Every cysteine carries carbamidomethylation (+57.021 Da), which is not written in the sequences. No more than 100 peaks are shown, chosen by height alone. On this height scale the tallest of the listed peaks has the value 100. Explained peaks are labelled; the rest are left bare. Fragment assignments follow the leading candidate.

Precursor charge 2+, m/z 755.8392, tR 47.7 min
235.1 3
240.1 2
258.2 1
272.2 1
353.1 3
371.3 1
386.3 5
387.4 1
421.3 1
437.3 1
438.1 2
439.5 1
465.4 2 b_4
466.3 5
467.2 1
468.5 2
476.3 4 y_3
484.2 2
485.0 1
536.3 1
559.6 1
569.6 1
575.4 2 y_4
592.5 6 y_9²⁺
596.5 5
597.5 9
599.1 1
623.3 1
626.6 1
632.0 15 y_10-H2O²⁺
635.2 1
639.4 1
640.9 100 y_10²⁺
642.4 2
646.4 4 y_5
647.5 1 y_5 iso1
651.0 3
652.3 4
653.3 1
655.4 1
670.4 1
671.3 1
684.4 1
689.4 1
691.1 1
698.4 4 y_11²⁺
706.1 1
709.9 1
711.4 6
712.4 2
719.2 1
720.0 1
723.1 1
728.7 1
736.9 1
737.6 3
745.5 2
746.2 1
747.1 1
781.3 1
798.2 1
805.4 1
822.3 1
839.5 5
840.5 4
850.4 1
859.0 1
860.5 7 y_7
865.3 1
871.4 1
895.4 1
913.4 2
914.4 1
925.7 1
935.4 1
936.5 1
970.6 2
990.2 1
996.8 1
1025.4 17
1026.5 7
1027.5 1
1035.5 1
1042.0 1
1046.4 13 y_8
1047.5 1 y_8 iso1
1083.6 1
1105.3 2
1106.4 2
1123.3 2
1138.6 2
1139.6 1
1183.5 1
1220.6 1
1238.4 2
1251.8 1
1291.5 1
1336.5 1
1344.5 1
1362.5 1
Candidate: DDPHWDVAVWDR
Probability correct: 0.99
Molecular formula: C68H91N19O21
Theoretical neutral mass: 1509.6637 Da
Mass error: +0.1 ppm
Bonds covered: 8 of 11
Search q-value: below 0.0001
Measured neutral mass: 1509.664 Da

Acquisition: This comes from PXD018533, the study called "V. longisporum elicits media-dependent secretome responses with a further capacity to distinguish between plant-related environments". Source species: Verticillium longisporum. The sample: strain: Vl43; material: culture supernatant (exoproteome); medium: simulated xylem medium; time: 4 days in test medium after 4 days pre-culture. Enzymatic digestion was performed using trypsin. Recorded with CID fragmentation (instrument: LTQ Orbitrap Velos). Fragment masses are of low resolution, good to about 0.5 m/z.